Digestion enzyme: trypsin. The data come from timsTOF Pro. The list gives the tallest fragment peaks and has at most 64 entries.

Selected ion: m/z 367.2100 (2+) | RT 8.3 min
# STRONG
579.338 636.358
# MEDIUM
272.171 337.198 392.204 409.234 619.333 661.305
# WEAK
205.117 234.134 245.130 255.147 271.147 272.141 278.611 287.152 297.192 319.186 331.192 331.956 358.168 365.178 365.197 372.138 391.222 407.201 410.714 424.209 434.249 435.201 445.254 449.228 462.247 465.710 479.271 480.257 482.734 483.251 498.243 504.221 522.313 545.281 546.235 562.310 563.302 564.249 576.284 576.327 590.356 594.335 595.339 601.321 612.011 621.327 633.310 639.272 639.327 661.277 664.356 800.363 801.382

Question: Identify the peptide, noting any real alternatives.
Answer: PGGIHPR, very strong

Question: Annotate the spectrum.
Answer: {"272.171": "y2 +PR", "409.234": "y3 +H", "522.313": "y4 +I", "579.338": "y5 +G", "636.358": "y6 +G", "462.247": "b5", "255.147": "y2-NH3", "391.222": "y3-H2O", "392.204": "y3-NH3", "562.310": "y5-NH3", "619.333": "y6-NH3", "271.147": "b6-H2O++", "434.249": "a5"}

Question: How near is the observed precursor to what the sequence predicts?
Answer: With a calculated m/z of 367.2088, the error comes to +3.2 ppm.